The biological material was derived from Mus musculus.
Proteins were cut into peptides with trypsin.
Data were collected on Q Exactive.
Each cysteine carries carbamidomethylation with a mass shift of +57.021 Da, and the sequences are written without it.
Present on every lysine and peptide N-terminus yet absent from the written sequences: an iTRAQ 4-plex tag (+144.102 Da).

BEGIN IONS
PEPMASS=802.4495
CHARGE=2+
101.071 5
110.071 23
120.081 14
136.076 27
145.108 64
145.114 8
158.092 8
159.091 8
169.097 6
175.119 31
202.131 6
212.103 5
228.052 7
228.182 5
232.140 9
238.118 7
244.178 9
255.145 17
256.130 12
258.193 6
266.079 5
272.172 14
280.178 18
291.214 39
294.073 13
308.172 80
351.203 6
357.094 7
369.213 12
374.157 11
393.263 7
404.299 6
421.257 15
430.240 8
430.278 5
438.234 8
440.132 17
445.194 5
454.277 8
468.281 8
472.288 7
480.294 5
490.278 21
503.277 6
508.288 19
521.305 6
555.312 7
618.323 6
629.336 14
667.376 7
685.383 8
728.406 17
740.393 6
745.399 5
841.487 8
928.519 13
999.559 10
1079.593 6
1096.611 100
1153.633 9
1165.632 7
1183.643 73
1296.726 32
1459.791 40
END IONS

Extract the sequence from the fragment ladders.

Precursor (2+) at m/z 802.4495: neutral mass 1602.884 Da.

We read the y series from the C-terminus, starting from water plus a proton (19.018):
y1 175.119: +156.101 = R
y2 272.172: +97.053 = P
y4 430.240: +158.068 = a gap that could be A + S, or G + T
y6 629.336: +199.096 = a gap that could be A + Q
y7 728.406: +99.070 = V
y8 841.487: +113.081 = L/I
y9 928.519: +87.032 = S
y10 999.559: +71.040 = A
y11 1096.611: +97.052 = P
y12 1183.643: +87.032 = S
y13 1296.726: +113.083 = L/I
Final y -> MH+: 307.17 = Y with the terminal +144.10

b series (read from the N-terminus; start 1.007, a proton):
b1 308.172: +307.165 = Y with the terminal +144.10
b2 421.257: +113.085 = L/I
b3 508.288: +87.031 = S

The steps fix YLSPASLV[gap 199.096][gap 158.068]PR, where a mass stands for residues that they leave open. Any L could be I.

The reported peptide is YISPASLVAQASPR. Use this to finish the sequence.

- AQ: calculated 199.096, observed 199.096
- AS: calculated 158.069, observed 158.068
Its calculated mass is 1602.885 Da, and the precursor gives 1602.884.

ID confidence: 99%
Peak assignments: y1 175.119 | y2 272.172 | y4 430.240 | y6 629.336 | y7 728.406 | y8 841.487 | y9 928.519 | y10 999.559 | y11 1096.611 | y12 1183.643 | y13 1296.726 | b1 308.172 | b2 421.257 | b3 508.288 | y1-NH3 158.092 | y2-NH3 255.145 | y11-NH3 1079.593 | y12-H2O 1165.632 | b3-H2O 490.278 | b6-H2O 745.399 | a1 280.178 | a2 393.263 | a3 480.294 | int PA 169.097 | int SPA-H2O 238.118 | int SPA 256.130 | int ISPA 369.213 | int PASLV 468.281 | Imm-Q 101.071 | Imm-Y 136.076 | cleaved tag 145.108